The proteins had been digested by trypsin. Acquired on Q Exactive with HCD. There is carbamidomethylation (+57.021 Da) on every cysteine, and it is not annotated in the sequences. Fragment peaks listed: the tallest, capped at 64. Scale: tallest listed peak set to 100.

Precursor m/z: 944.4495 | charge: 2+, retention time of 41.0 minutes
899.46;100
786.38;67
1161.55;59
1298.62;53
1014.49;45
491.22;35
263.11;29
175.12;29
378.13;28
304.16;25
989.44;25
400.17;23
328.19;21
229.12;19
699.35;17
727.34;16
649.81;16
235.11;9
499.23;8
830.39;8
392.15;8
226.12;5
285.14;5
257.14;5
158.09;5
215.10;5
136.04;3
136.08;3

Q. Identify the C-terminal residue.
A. It is arginine (R).

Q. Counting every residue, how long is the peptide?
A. Residues: 15.

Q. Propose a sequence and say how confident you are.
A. IDVM(+31.99)VHFDLPQQEER
Match confidence: 90%
Runners-up: nothing close

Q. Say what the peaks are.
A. [(158.09, "y1-NH3"), (175.12, "y1"), (215.10, "int(DV)"), (226.12, "int(PQ)"), (229.12, "b2"), (235.11, "int(VM(+31.99)-CO)"), (257.14, "int(HF-CO)"), (263.11, "int(VM(+31.99))"), (285.14, "int(HF)"), (304.16, "y2"), (328.19, "b3"), (378.13, "int(DVM(+31.99))"), (400.17, "int(M(+31.99)VH)"), (491.22, "b4"), (499.23, "y8-NH3++"), (649.81, "y10++"), (699.35, "y11++"), (727.34, "b6"), (786.38, "y6"), (830.39, "y13++"), (899.46, "y7"), (989.44, "b8"), (1014.49, "y8"), (1161.55, "y9"), (1298.62, "y10")]

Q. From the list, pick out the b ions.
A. b2, b3, b4, b6 and b8.

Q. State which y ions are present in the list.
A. y1, y2, y6, y7, y8, y9, y10, y11 and y13.

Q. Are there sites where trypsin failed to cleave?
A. None.